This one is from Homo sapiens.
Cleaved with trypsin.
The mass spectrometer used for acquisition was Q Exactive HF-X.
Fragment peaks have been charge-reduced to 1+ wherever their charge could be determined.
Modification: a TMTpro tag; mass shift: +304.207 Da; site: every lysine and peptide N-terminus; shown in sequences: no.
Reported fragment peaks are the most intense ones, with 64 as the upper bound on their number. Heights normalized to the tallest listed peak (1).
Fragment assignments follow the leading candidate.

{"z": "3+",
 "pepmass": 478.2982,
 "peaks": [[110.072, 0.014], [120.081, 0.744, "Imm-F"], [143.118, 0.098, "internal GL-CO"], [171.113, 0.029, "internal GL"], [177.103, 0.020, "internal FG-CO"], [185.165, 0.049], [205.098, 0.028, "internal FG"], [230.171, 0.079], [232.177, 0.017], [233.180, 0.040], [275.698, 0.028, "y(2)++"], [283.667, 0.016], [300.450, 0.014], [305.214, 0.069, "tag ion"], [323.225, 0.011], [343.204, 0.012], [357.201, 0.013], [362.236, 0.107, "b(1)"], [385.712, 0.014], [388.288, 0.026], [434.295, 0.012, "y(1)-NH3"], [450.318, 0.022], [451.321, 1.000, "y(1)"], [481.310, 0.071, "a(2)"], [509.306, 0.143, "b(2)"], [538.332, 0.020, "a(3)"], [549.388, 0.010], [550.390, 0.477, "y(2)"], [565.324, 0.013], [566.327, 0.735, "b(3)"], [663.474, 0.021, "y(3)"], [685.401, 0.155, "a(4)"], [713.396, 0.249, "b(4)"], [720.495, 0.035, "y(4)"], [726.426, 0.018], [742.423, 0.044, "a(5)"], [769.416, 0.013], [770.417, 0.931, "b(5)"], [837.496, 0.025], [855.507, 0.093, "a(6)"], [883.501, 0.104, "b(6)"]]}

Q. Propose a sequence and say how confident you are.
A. GFGFGLVK, confident

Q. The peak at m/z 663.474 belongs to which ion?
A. Peak m/z 663.474 -> y(3): the last 3 residues (LVK), charge 1+.

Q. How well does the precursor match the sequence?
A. The calculated m/z equals 478.2984; accordingly, the error equals -0.5 ppm.

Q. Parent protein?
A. Non-selective voltage-gated ion channel VDAC2 (VDAC2, P45880), residues 32 to 39.